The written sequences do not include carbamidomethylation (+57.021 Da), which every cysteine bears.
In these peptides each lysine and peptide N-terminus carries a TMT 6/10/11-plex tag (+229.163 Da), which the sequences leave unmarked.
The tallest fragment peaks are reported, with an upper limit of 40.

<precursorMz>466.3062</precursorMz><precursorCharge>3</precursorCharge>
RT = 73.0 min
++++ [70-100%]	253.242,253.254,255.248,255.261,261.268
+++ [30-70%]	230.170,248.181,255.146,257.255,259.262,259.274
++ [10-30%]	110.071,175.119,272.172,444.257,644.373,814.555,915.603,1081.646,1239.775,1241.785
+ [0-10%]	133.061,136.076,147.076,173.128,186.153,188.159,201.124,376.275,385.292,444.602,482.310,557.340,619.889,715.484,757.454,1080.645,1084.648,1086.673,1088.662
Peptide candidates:
1) QKVTPLPR (confidence 90%)
Modified residues: only the fixed ones | Formula: C58[13C]8H115N15[15N]2O15 | Calculated mass: 1395.8968 Da | Error: +0.0 ppm | Cleavages seen: 5 of 7 | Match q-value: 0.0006 | Residues the ladder does not order: Q1-K2, P5-L6
Labelled peaks: 175.119 = y1+, 230.170 = tag ion, 255.146 = y2-NH3+, 272.172 = y2+, 482.310 = y4+, 715.484 = b2+, 814.555 = b3+, 915.603 = b4+

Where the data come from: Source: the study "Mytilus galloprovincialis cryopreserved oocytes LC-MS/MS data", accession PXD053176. Organism(s): Mytilus galloprovincialis. Sample conditions: material: oocytes; multiplexed conditions: seawater control, DMSO 1.5 M, ethylene glycol 1.5 M, each cryoprotectant with flash freezing or monitored slow freezing; fraction: 8. Proteolysis: trypsin. The spectra were recorded on LTQ Orbitrap Elite.